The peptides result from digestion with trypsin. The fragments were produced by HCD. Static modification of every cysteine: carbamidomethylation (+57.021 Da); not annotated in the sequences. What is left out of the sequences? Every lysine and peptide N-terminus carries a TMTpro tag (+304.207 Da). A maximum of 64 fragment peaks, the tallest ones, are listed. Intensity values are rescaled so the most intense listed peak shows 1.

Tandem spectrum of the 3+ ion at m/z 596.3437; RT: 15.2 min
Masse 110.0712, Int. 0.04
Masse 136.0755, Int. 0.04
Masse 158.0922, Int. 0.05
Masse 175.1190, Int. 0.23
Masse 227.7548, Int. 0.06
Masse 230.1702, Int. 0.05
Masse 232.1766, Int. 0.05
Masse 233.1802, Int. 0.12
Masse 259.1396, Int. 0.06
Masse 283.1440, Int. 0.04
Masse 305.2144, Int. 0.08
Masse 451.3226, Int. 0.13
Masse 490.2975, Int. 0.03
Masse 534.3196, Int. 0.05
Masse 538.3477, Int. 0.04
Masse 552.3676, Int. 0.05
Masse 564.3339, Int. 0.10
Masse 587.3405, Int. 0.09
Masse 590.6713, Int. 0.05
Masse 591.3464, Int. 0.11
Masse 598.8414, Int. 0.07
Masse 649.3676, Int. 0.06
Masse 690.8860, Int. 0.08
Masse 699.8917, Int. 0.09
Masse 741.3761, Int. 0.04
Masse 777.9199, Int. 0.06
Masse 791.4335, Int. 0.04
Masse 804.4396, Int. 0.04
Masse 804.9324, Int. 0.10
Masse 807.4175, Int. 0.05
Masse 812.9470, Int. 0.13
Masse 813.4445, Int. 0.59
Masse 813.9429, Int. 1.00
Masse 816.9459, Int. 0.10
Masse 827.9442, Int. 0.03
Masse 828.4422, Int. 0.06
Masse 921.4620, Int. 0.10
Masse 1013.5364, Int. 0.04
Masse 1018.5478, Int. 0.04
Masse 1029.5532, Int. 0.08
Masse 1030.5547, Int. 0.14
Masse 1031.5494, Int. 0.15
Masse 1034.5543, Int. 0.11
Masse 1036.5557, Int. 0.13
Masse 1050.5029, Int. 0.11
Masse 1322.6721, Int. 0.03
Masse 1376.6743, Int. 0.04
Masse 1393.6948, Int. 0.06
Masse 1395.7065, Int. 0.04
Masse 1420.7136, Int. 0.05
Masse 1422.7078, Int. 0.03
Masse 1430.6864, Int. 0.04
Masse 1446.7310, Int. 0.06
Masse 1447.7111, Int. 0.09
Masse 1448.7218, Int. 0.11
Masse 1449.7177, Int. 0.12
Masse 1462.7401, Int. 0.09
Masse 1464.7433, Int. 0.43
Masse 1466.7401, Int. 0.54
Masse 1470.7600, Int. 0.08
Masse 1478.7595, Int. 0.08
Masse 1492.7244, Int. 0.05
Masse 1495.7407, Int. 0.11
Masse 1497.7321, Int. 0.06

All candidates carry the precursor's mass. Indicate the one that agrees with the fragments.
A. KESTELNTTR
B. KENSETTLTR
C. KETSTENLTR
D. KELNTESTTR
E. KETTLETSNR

B: KENSETTLTR. Number of matched b and y ions: 3 for A, 10 for B, 4 for C, 3 for D and 3 for E.

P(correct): 99%
Interpreted peaks:
m/z 175.1190: y1
m/z 591.3464: y5
m/z 1050.5029: y9
m/z 921.4620: y8
m/z 699.8917: b7++
m/z 690.8860: b7-H2O++
m/z 305.2144: whole tag
m/z 598.8414: b5++
m/z 649.3676: b6++
m/z 259.1396: y2-NH3
m/z 807.4175: y7
m/z 590.6713: precursor-NH3+++
m/z 534.3196: b4++
m/z 158.0922: y1-NH3
m/z 490.2975: y4